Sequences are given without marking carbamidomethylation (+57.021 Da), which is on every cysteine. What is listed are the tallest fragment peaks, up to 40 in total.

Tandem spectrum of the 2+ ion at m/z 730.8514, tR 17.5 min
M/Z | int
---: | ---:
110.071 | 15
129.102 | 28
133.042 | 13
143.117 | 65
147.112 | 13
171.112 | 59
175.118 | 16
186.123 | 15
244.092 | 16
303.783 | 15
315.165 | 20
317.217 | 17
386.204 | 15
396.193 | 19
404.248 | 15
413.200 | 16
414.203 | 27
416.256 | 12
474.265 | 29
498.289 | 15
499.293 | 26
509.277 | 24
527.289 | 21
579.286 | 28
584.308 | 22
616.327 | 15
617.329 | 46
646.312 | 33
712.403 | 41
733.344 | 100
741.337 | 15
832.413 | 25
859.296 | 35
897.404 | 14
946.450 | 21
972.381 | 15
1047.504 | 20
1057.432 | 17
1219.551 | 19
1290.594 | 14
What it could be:
1. GIAGDTNVSGDAQQK, 99%
Mods: none | Molecular formula: C58H97N19O25 | Theoretical neutral mass: 1459.6903 Da | Explained intensity: 48% | Backbone bonds with an ion: 9 of 14 | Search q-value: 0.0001 | Peptide ends: one end was not made by the enzyme
Ions assigned:
733.34,y7
143.12,a2
171.11,b2
646.31,y6
474.27,y4
129.10,y1-18
832.41,y8
946.45,y9
1047.50,y10
315.17,internal TNV
1219.55,y12
244.09,internal AGD
386.20,y3-17
1290.59,y13
147.11,y1

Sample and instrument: Source species: Actinia fragacea. Sample details: extract: SDT buffer protein extract, trypsin digest. Proteins were subjected to digestion with trypsin. Instrument and fragmentation method: Q Exactive HF, HCD.